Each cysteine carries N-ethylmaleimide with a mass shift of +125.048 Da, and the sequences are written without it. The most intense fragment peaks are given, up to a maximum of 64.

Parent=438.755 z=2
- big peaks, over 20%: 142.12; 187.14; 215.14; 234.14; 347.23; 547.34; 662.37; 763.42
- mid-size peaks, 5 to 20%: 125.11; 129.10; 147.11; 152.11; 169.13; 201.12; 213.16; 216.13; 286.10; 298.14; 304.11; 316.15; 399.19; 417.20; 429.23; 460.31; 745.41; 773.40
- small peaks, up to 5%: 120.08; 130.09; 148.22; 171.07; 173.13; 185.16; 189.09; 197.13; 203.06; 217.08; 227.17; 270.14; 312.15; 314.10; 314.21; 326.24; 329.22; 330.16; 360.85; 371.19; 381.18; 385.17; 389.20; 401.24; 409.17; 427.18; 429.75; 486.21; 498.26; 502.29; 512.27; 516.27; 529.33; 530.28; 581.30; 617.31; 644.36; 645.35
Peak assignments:
147.11,y1
234.14,y2
347.23,y3
460.31,y4
547.34,y5
662.37,y6
763.42,y7
215.14,b2
330.16,b3
417.20,b4
530.28,b5
129.10,y1-H2O
130.09,y1-NH3
216.13,y2-H2O
329.22,y3-H2O
529.33,y5-H2O
644.36,y6-H2O
745.41,y7-H2O
197.13,b2-H2O
312.15,b3-H2O
399.19,b4-H2O
512.27,b5-H2O
187.14,a2
389.20,a4
502.29,a5
429.75,precursor-H2O++
173.13,int SL-CO
189.09,int TD-CO
201.12,int SL
203.06,int DS
217.08,int TD
227.17,int LL
286.10,int TDS-H2O
298.14,int DSL-H2O
304.11,int TDS
314.21,int SLL
316.15,int DSL
401.24,int SLLS
429.23,int DSLL
Suggested sequence: LTDSLLSK (prob. 0.99)
Modifications: none
Calculated mass: 875.4964 Da
Share of listed intensity explained: 82%
Bond coverage: 7 of 7
Measured neutral mass: 875.495 Da
Residues whose order the peaks leave open: none

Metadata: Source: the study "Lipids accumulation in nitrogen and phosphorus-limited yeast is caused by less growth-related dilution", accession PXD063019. Organisms in this study: Yarrowia lipolytica and Rhodotorula toruloides. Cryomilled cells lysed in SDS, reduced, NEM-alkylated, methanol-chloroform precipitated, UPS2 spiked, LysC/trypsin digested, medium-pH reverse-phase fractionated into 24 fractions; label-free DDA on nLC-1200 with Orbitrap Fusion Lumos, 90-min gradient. Experimental condition: strain: IFO0880; material: cells; method: label-free data-dependent acquisition, Orbitrap Fusion Lumos. Protein cleavage by trypsin. Fragmentation by HCD.